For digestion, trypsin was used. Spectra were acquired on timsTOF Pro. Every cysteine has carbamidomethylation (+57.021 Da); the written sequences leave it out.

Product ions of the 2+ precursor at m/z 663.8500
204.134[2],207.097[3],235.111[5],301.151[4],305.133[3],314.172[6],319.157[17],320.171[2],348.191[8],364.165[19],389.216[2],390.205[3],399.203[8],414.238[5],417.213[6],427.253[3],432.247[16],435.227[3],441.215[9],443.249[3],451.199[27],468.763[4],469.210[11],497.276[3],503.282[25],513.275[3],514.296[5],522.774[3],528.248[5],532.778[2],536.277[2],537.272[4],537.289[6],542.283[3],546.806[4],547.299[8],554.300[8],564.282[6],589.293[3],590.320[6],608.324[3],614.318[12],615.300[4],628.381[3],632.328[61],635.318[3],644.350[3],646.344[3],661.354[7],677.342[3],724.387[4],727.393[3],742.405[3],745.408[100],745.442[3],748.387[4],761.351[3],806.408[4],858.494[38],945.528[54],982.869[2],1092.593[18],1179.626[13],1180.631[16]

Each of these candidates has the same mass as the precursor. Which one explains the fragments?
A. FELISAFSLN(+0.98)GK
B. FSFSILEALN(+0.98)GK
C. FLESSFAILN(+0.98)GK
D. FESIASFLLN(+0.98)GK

B fits best. Matched b and y ions per candidate: 8 for A, 14 for B, 6 for C and 5 for D.

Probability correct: 0.98
Explained peaks: 204.134 = y2 | 235.111 = b2 | 301.151 = y3-H2O | 314.172 = int. LEA | 319.157 = y3 | 348.191 = int. FSI | 364.165 = b3-H2O | 414.238 = y4-H2O | 427.253 = int. ILEA | 432.247 = y4 | 435.227 = int. SFSI | 441.215 = a4 | 443.249 = int. SILE | 451.199 = b4-H2O | 469.210 = b4 | 503.282 = y5 | 546.806 = y10(2+) | 564.282 = b5-H2O | 590.320 = y11(2+) | 614.318 = y6-H2O | 615.300 = y6-NH3 | 632.328 = y6 | 727.393 = y7-H2O | 745.408 = y7 | 806.408 = b7-H2O | 858.494 = y8 | 945.528 = y9 | 1092.593 = y10 | 1179.626 = y11 | 1180.631 = y11 iso1